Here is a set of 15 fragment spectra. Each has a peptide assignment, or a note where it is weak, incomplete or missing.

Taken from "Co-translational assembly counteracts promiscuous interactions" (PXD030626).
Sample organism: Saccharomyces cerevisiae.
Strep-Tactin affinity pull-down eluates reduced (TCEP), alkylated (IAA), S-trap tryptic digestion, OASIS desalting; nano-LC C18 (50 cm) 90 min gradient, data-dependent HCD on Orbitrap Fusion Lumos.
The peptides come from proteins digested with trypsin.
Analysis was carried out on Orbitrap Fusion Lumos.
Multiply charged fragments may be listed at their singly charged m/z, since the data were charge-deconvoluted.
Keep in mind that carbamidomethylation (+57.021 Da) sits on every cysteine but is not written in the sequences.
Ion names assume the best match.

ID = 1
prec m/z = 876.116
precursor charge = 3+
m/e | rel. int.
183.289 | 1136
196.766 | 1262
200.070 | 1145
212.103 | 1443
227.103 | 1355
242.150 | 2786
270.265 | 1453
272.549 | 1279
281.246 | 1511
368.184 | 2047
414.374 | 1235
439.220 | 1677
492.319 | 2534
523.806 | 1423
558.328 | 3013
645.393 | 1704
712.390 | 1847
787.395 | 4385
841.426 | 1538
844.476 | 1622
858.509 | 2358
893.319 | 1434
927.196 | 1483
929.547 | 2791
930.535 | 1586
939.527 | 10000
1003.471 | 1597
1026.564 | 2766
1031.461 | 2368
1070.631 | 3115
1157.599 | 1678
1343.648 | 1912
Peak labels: [(558.328, "y(5)"), (939.527, "y(9)"), (1026.564, "y(10) +S"), (1157.599, "y(11) +M"), (712.390, "b(7)"), (841.426, "b(8) +E")]
Putative peptide: TGEPTLLESVLEEAMSPNAVSNPLK
Certainty: 90%
Modifications: none
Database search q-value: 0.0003
Precursor neutral mass: 2625.326 Da

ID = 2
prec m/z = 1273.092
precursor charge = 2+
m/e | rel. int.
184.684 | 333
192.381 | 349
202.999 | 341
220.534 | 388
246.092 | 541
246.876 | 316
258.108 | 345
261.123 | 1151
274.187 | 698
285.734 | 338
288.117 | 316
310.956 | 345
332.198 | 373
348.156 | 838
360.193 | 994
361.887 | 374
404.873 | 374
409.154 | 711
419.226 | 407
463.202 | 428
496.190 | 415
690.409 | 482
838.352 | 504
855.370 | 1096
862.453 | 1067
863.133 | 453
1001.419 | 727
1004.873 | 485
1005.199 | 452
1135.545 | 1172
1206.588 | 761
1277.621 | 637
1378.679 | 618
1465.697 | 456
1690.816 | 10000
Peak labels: [(690.409, "y(6)"), (862.453, "y(8) +GD"), (1135.545, "y(11) +SAD"), (1206.588, "y(12) +A"), (1277.621, "y(13) +A"), (1378.679, "y(14) +T"), (1465.697, "y(15) +S"), (1690.816, "y(17) +PQ"), (246.092, "b(2) +MN"), (409.154, "b(3) +Y"), (496.190, "b(4) +S"), (855.370, "b(7) +PYV"), (838.352, "b(7)-17"), (261.123, "internal PY"), (348.156, "internal YSP"), (360.193, "internal PYV")]
Putative peptide: MNYSPYVPQSTAASADGDESTILK
Certainty: 90%
Modifications: none
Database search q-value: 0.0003
Precursor neutral mass: 2544.169 Da

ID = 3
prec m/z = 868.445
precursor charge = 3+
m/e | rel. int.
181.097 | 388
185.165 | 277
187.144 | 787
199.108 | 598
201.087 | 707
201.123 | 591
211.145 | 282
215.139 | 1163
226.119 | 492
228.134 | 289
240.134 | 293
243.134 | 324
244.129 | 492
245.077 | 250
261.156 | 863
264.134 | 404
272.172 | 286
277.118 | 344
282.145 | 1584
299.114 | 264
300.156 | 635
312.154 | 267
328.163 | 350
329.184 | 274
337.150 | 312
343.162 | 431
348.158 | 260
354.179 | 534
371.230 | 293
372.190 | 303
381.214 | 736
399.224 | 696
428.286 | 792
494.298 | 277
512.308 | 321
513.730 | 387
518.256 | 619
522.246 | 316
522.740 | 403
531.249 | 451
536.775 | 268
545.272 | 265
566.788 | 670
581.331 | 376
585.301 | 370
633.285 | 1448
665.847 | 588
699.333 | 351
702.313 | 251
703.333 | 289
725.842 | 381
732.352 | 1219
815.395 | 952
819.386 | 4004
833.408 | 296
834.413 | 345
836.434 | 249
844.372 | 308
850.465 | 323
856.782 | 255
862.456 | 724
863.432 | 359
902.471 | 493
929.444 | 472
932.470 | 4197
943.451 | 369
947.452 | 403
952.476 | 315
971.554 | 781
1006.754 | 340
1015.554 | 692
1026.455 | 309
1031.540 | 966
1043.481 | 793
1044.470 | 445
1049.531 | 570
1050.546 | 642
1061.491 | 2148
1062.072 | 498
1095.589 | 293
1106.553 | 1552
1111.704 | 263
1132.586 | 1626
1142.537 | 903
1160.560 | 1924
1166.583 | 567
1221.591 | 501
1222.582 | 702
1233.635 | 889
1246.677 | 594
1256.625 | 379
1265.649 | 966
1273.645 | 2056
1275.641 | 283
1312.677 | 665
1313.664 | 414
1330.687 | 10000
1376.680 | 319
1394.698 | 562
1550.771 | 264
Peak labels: [(261.156, "y(2) +NK"), (518.256, "y(4) +EQ"), (633.285, "y(5) +D"), (732.352, "y(6) +V"), (819.386, "y(7) +S"), (932.470, "y(8) +L"), (1031.540, "y(9) +V"), (1132.586, "y(10) +T"), (1233.635, "y(11) +T"), (1330.687, "y(12) +P"), (665.847, "y(12)^2+"), (201.087, "b(2) +EA"), (348.158, "b(3) +F"), (833.408, "b(7)"), (947.452, "b(8) +N"), (1061.491, "b(9) +N"), (531.249, "b(9)^2+"), (1160.560, "b(10) +V"), (1273.645, "b(11) +I"), (836.434, "b(15)^2+"), (244.129, "y(2)-17"), (372.190, "y(3)-17"), (1312.677, "y(12)-18"), (1313.664, "y(12)-17"), (702.313, "b(6)-18"), (815.395, "b(7)-18"), (929.444, "b(8)-18"), (1043.481, "b(9)-18"), (1044.470, "b(9)-17"), (522.246, "b(9)-18^2+"), (522.740, "b(9)-17^2+"), (1256.625, "b(11)-17"), (181.097, "internal PT-18"), (199.108, "internal PT"), (201.123, "internal TV"), (211.145, "internal IP"), (228.134, "internal IN"), (245.077, "internal ED"), (277.118, "internal FE"), (282.145, "internal PTT-18"), (300.156, "internal PTT"), (328.163, "internal NNV"), (399.224, "internal PTTV"), (512.308, "internal PTTVL")]
Putative peptide: EAFEDKINNVIPTTVLSVDEQNK
Certainty: 99%
Modifications: none
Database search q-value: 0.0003
Precursor neutral mass: 2602.313 Da

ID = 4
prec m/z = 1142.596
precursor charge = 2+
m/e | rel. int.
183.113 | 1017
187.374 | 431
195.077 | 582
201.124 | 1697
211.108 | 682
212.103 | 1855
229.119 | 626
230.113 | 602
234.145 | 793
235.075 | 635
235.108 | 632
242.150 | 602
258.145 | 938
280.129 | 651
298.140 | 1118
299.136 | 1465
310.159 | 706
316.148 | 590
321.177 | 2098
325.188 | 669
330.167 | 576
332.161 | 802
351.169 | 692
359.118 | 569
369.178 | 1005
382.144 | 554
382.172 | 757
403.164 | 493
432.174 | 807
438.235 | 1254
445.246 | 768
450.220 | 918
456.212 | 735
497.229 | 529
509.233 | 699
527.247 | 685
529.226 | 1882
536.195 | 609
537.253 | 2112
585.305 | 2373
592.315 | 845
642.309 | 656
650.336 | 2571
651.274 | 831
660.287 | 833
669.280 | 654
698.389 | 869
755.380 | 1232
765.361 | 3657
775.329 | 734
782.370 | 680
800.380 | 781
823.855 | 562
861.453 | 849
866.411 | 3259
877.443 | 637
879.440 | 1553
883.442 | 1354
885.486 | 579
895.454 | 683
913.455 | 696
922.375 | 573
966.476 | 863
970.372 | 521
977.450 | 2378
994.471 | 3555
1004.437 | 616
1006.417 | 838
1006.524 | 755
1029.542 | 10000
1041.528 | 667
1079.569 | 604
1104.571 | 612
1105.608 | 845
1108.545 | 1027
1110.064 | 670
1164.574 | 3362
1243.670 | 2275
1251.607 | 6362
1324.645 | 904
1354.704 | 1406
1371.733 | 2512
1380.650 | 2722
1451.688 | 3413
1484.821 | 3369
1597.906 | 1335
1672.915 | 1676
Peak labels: [(438.235, "y(3) +YQK"), (585.305, "y(4) +F"), (698.389, "y(5) +I"), (861.453, "y(6) +Y"), (1029.542, "y(8) +PA"), (1243.670, "y(10) +TI"), (1371.733, "y(11) +Q"), (1484.821, "y(12) +L"), (1597.906, "y(13) +I"), (800.380, "b(8)"), (1041.528, "b(10) +LQ"), (258.145, "y(2)-17"), (1354.704, "y(11)-17"), (1006.524, "y(17)-17^2+"), (669.280, "b(7)-18"), (782.370, "b(8)-18"), (895.454, "b(9)-18"), (299.136, "internal SPN"), (332.161, "internal PAY"), (432.174, "internal NSTE"), (445.246, "internal IPAY"), (529.226, "internal PNSTE"), (592.315, "internal PAYIF"), (642.309, "internal PNSTEI"), (755.380, "internal PAYIFY")]
Putative peptide: ASPNSTEILQTIPAYIFYQK
Certainty: 90%
Modifications: none
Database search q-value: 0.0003
Precursor neutral mass: 2283.177 Da

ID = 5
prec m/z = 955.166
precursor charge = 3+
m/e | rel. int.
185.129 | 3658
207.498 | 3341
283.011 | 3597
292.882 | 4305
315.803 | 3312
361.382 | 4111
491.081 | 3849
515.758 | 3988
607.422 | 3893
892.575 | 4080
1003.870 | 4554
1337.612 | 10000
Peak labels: [(1337.612, "y(11)"), (185.129, "b(2) +AI"), (607.422, "b(6)")]
Putative peptide: AILPVILNDLVTYTPQEIQETSM[+15.9949]MK
Certainty: 30%
Not ruled out: AILPVILNDLVTYTPQEIQETSMM[+15.9949]K - 25%; other - 45%
Precursor neutral mass: 2862.476 Da

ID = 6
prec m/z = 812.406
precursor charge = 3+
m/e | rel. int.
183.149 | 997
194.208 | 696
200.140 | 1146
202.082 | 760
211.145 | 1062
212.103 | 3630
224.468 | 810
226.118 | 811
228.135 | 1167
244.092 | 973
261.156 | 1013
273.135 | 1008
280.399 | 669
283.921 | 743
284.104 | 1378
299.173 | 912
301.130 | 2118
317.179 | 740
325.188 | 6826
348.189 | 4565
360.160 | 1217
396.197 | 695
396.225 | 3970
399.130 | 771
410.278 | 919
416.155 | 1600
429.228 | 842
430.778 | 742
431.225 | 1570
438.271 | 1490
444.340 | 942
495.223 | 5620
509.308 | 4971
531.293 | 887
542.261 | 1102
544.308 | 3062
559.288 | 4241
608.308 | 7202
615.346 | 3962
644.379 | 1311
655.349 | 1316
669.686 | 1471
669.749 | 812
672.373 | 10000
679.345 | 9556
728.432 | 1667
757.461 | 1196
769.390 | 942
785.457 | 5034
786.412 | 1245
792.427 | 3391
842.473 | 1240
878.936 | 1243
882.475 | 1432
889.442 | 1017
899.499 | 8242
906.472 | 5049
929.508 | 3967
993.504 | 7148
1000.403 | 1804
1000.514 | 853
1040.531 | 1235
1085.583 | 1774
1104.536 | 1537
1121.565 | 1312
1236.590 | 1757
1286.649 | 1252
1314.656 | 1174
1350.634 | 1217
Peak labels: [(261.156, "y(2) +NK"), (348.189, "y(3) +S"), (495.223, "y(4) +M[+15.9949]"), (608.308, "y(5) +L"), (679.345, "y(6) +A"), (792.427, "y(7) +L"), (906.472, "y(8) +N"), (993.504, "y(9) +S"), (1121.565, "y(10) +Q"), (1236.590, "y(11) +D"), (1350.634, "y(12) +N"), (211.145, "b(2) +IP"), (325.188, "b(3) +N"), (438.271, "b(4) +L"), (509.308, "b(5) +A"), (672.373, "b(6) +Y"), (785.457, "b(7) +I"), (899.499, "b(8) +N"), (1085.583, "b(9) +W"), (1314.656, "b(11) +ND"), (431.225, "y(4)-64"), (544.308, "y(5)-64"), (615.346, "y(6)-64"), (728.432, "y(7)-64"), (842.473, "y(8)-64"), (889.442, "y(8)-17"), (929.508, "y(9)-64"), (1104.536, "y(10)-17"), (655.349, "b(6)-17"), (882.475, "b(8)-17"), (183.149, "a(2)"), (410.278, "a(4)"), (644.379, "a(6)"), (757.461, "a(7)"), (1286.649, "a(11)"), (200.140, "internal NL-28"), (202.082, "internal SN"), (212.103, "internal PN"), (228.135, "internal NL"), (244.092, "internal DQ"), (273.135, "internal NW-28"), (299.173, "internal NLA"), (301.130, "internal NW"), (396.225, "internal PNLA"), (416.155, "internal WND"), (559.288, "internal PNLAY")]
Putative peptide: IPNLAYINWNDQSNLALM[+15.9949]SNK
Certainty: 99%
Modifications: oxidation on M18
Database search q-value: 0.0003
Precursor neutral mass: 2434.196 Da

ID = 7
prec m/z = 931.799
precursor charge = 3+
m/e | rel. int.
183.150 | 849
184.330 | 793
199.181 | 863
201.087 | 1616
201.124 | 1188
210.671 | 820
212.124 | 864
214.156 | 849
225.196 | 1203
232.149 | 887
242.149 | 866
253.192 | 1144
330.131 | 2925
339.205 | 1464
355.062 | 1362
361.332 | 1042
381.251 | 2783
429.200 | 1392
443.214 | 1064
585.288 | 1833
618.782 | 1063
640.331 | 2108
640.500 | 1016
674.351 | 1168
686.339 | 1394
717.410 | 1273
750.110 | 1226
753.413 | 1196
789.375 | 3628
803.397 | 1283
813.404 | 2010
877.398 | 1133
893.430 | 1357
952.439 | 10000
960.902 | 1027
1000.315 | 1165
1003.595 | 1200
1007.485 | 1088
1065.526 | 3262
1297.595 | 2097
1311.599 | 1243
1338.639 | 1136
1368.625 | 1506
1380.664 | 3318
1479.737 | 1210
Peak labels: [(674.351, "y(6)"), (789.375, "y(7) +D"), (952.439, "y(8) +Y"), (1065.526, "y(9) +I"), (1380.664, "y(12) +SDL"), (1479.737, "y(13) +V"), (201.087, "b(2) +AE"), (330.131, "b(3) +E"), (429.200, "b(4) +V"), (585.288, "b(6) +GV"), (813.404, "b(8) +EV"), (242.149, "internal GIA"), (339.205, "internal PGIA")]
Putative peptide: AEEVGVEVYPGIAVSDLIYDENNAVK
Certainty: 90%
Modifications: none
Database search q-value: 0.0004
Precursor neutral mass: 2792.375 Da

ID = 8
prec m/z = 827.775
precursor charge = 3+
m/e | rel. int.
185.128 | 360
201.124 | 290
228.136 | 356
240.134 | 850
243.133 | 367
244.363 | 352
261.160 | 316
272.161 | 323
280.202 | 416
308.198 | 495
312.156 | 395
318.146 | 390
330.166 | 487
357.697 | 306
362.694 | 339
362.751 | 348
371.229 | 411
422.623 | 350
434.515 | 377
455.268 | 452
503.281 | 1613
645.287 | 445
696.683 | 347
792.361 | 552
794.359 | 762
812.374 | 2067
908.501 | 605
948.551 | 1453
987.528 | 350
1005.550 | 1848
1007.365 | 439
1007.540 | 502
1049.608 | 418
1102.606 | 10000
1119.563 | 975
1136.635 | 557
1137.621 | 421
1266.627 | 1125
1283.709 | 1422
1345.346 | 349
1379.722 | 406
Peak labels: [(908.501, "y(7)"), (1005.550, "y(8) +P"), (503.281, "y(8)^2+"), (1102.606, "y(9) +P"), (812.374, "b(7)"), (1119.563, "b(10) +PPI"), (1266.627, "b(11) +F"), (1379.722, "b(12) +L"), (794.359, "b(7)-18"), (261.160, "internal IF"), (308.198, "internal PPI"), (455.268, "internal PPIF")]
Putative peptide: HLTNQSMPPIFLPPPNYLFVR
Certainty: 90%
Modifications: none
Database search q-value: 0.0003
Precursor neutral mass: 2480.303 Da

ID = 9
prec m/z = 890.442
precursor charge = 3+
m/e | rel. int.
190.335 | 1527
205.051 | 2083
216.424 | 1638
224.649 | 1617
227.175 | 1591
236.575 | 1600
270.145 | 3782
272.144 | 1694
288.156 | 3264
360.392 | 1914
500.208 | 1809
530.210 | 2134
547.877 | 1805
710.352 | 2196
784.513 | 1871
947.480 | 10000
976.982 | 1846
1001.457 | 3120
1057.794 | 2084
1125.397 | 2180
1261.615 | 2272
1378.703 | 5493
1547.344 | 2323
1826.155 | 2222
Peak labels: [(947.480, "y(9)"), (530.210, "b(5)"), (1001.457, "b(9)"), (1261.615, "b(11) +FL")]
Putative peptide: DIDDALNMLFLFSNLPSTNQVSSK
Certainty: 60%
Not ruled out: other - 40%
Precursor neutral mass: 2668.304 Da

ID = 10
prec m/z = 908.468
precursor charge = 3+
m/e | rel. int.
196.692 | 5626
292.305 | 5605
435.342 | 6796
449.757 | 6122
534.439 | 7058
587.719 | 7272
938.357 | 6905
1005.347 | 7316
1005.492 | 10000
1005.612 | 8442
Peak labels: [(1005.492, "y(8)")]
Putative peptide: EITEKIKYLEETLQLQMEQNSR
Certainty: 60%
Not ruled out: other - 40%
Precursor neutral mass: 2722.382 Da

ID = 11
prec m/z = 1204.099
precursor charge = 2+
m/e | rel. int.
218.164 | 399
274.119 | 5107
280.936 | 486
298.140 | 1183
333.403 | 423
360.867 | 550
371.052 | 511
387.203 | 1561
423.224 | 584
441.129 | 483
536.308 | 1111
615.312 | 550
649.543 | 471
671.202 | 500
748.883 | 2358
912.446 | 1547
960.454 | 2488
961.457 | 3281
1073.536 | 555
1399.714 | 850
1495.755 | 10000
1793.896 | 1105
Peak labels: [(960.454, "y(8)"), (1073.536, "y(9) +L"), (1495.755, "y(13)"), (274.119, "b(2) +SW"), (387.203, "b(3) +L"), (615.312, "b(5) +ID"), (912.446, "b(8) +PAE"), (298.140, "internal PAE"), (423.224, "internal PPEV"), (536.308, "internal PPEVL")]
Putative peptide: SWLIDPAEPPEVLPELTEDEK
Certainty: 90%
Modifications: none
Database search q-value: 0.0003
Precursor neutral mass: 2406.183 Da

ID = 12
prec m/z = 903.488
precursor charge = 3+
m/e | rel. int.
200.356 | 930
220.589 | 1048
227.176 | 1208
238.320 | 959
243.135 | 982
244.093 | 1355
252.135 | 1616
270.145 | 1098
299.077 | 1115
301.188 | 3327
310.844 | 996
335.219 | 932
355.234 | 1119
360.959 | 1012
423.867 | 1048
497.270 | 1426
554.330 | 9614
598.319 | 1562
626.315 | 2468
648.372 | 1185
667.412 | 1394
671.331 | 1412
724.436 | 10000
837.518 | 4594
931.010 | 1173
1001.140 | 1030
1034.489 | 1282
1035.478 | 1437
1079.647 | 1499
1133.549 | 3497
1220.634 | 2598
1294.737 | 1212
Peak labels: [(301.188, "y(3) +GPK"), (554.330, "y(6) +PGV"), (667.412, "y(7) +L"), (724.436, "y(8) +G"), (837.518, "y(9) +L"), (1079.647, "y(11) +EL"), (227.176, "b(2) +IL"), (355.234, "b(3) +Q"), (598.319, "b(5) +DQ"), (1034.489, "b(9)"), (1133.549, "b(10) +V"), (243.135, "internal EL"), (244.093, "internal QD"), (252.135, "internal PAT-18"), (270.145, "internal PAT"), (497.270, "internal PATIN"), (626.315, "internal PATINE")]
Putative peptide: ILQDQFSSDVPATINELLGLPGVGPK
Certainty: 90%
Modifications: none
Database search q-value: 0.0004
Precursor neutral mass: 2707.442 Da

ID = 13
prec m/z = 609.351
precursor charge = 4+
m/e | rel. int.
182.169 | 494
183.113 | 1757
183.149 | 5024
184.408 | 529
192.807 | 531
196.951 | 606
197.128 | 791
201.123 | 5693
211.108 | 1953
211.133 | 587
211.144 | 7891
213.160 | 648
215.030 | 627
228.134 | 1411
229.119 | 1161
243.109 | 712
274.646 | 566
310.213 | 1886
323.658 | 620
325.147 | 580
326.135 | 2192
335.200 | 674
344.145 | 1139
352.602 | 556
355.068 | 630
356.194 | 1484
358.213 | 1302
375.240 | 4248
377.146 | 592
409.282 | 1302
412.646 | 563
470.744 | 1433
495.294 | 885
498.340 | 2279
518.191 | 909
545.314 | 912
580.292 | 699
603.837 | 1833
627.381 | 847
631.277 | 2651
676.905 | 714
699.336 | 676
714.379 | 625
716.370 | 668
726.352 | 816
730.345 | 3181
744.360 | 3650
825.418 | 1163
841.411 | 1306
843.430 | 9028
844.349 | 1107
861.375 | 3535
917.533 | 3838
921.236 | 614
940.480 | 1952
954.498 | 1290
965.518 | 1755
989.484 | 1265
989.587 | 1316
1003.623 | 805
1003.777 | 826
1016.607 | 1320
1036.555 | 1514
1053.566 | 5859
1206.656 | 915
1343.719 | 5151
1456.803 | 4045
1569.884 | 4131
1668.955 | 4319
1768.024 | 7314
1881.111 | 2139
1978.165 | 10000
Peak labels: [(498.340, "y(4)"), (627.381, "y(5) +E"), (965.518, "y(9)"), (1036.555, "y(10) +A"), (1206.656, "y(12) +GL"), (603.837, "y(12)^2+"), (1343.719, "y(13) +H"), (1456.803, "y(14) +L"), (1569.884, "y(15) +I"), (1668.955, "y(16) +V"), (1768.024, "y(17) +V"), (1881.111, "y(18) +L"), (1978.165, "y(19) +P"), (989.587, "y(19)^2+"), (229.119, "b(2) +EV"), (344.145, "b(3) +D"), (211.108, "b(2)-18"), (326.135, "b(3)-18"), (201.123, "a(2)"), (183.149, "internal LP-28"), (211.144, "internal LP"), (213.160, "internal LV"), (310.213, "internal PLV"), (409.282, "internal PLVV")]
Putative peptide: EVDLPLVVILHGLAGGSHEPIIR
Certainty: 99%
Modifications: none
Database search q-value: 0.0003
Precursor neutral mass: 2433.375 Da

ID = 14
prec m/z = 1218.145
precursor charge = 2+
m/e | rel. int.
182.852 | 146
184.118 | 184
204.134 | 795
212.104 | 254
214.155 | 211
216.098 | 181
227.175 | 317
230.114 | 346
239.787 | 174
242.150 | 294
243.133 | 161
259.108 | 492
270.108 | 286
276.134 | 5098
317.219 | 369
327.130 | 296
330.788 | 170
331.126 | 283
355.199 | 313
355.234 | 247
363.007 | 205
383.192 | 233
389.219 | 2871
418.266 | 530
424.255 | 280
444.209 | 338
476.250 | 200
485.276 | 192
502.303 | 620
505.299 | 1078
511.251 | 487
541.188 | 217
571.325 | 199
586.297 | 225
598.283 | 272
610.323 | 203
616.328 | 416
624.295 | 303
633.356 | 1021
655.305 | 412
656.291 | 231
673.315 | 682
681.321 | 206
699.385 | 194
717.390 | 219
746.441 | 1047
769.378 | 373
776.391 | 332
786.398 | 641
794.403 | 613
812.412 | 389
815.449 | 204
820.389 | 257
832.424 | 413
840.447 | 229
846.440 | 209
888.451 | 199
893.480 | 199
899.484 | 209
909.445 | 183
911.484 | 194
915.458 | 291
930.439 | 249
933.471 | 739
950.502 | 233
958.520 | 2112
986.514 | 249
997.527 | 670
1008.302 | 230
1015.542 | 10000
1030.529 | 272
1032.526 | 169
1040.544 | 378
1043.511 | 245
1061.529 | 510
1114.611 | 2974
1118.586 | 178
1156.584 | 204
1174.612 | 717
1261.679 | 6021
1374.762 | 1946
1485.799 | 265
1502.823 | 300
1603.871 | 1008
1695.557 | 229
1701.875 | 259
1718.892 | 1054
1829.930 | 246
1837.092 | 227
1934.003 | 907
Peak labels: [(204.134, "y(2) +GK"), (317.219, "y(3) +I"), (418.266, "y(4) +T"), (505.299, "y(5) +S"), (633.356, "y(6) +Q"), (746.441, "y(7) +I"), (958.520, "y(9) +PD"), (1015.542, "y(10) +G"), (1114.611, "y(11) +V"), (1261.679, "y(12) +F"), (1374.762, "y(13) +I"), (1502.823, "y(14) +Q"), (1603.871, "y(15) +T"), (1718.892, "y(16) +D"), (1934.003, "y(18) +SQ"), (276.134, "b(2) +FQ"), (389.219, "b(3) +I"), (502.303, "b(4) +L"), (717.390, "b(6) +SQ"), (832.424, "b(7) +D"), (933.471, "b(8) +T"), (1061.529, "b(9) +Q"), (1174.612, "b(10) +I"), (616.328, "y(6)-17"), (997.527, "y(10)-18"), (1485.799, "y(14)-17"), (1701.875, "y(16)-17"), (1829.930, "y(17)-17"), (259.108, "b(2)-17"), (485.276, "b(4)-17"), (571.325, "b(5)-18"), (699.385, "b(6)-18"), (915.458, "b(8)-18"), (1043.511, "b(9)-18"), (212.104, "internal TQ-18"), (214.155, "internal QI-28"), (216.098, "internal SQ"), (227.175, "internal IL"), (230.114, "internal TQ"), (242.150, "internal QI"), (270.108, "internal GPD"), (331.126, "internal SQD"), (355.234, "internal QIL"), (383.192, "internal GPDI"), (444.209, "internal LSQD")]
Putative peptide: FQILSQDTQIFVGPDIQSTIGK
Certainty: 99%
Modifications: none
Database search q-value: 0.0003
Precursor neutral mass: 2434.275 Da

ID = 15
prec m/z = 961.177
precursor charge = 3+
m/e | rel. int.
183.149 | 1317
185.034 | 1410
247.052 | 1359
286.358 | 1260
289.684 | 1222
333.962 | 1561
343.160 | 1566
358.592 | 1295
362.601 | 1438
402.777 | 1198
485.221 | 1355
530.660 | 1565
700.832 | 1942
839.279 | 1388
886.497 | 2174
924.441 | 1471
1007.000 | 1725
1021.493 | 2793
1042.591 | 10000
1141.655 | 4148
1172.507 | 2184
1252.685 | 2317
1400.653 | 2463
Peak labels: [(886.497, "y(8)"), (1042.591, "y(10) +GV"), (1141.655, "y(11) +V"), (1400.653, "b(13)"), (1252.685, "y(12)-17"), (1172.507, "b(11)-18")]
Putative peptide: ISDLSTNNEDTPLIVQVGVNNVADLLK
Certainty: 60%
Not ruled out: other - 40%
Precursor neutral mass: 2880.509 Da